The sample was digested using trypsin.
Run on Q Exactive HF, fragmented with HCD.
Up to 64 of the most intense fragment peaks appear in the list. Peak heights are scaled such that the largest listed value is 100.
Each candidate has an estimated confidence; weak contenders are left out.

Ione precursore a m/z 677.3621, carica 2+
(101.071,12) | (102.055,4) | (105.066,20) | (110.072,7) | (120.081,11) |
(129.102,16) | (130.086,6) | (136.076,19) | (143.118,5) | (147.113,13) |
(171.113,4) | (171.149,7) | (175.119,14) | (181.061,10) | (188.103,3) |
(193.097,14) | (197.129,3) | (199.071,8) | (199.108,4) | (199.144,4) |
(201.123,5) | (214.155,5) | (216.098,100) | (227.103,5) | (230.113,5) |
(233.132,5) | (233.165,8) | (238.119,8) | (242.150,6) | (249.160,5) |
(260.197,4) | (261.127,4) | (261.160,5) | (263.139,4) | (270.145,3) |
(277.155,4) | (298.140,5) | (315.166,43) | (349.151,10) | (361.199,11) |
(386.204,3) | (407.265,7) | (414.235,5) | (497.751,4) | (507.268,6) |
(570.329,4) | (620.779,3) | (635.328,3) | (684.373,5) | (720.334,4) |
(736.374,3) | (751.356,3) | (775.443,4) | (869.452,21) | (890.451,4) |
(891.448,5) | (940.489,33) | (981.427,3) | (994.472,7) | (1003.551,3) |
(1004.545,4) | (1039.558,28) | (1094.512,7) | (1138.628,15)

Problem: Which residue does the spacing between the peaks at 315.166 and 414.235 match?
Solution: The gap is 99.069, which matches valine (V), residue mass 99.068.

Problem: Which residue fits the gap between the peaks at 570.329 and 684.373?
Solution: The residue mass of asparagine (N) is 114.043, which matches the gap of 114.044.

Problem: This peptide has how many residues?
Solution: It contains 12 residues.

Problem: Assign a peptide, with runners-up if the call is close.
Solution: {"SQVVAGQNYFIK": "firm, 99%"}

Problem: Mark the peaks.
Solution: 147.11: y1 +K, 260.20: y2 +I, 407.27: y3 +F, 570.33: y4 +Y, 684.37: y5 +N, 869.45: y7 +GQ, 940.49: y8 +A, 1039.56: y9 +V, 1138.63: y10 +V, 216.10: b2 +SQ, 315.17: b3 +V, 414.24: b4 +V, 129.10: y1-H2O, 130.09: y1-NH3, 199.07: b2-NH3, 298.14: b3-NH3, 188.10: a2, 143.12: int. VA-CO, 171.11: int. VA, 171.15: int. VV-CO, 199.14: int. VV, 233.17: int. FI-CO, 261.16: int. FI, 101.07: Q immonium, 120.08: F immonium, 136.08: Y immonium